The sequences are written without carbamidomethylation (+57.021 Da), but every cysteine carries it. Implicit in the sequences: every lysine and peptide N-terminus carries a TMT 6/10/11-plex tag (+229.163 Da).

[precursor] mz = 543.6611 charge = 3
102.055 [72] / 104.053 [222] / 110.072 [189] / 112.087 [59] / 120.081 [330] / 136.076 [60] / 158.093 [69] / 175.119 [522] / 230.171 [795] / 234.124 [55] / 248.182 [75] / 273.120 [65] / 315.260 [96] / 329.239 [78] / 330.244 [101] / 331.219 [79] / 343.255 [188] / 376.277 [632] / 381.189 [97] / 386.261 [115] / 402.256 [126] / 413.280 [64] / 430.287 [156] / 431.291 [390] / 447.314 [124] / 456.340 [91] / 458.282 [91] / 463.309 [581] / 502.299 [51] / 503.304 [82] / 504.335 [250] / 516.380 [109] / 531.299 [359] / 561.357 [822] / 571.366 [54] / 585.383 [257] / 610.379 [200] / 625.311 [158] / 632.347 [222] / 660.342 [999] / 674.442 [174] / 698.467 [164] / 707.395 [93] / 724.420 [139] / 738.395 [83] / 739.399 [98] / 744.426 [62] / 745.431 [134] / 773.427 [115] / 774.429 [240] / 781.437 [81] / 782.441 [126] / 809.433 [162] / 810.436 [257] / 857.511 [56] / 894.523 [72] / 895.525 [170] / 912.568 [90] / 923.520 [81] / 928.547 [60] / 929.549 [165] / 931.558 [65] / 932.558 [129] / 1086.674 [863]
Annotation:
102.055: E immonium
104.053: M immonium
230.171: intact tag
315.260: a1
343.255: b1
376.277: y1
456.340: b2
912.568: b6
First choice: IIM[Oxidation]VLPEDPK
Match probability: 0.45
Competing matches: LTERPELANK 0.05
Measured neutral mass: 1627.961 Da

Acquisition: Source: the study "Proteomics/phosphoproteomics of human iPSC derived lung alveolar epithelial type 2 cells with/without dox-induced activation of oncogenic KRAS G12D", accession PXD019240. Sampled organism(s): Homo sapiens. The sample: strain: iPSC line with NKX2-1 GFP and SFTPC tdTomato reporters; material: iPSC-derived alveolar epithelial type 2 cells; genotype: doxycycline-inducible KRAS G12D in AAVS1; extract: whole proteome; tmt mix: doxycycline vs vehicle. The protease used was trypsin. Acquisition instrument: Q Exactive HF-X. Fragments with a clear isotope pattern were recalculated as singly charged ions.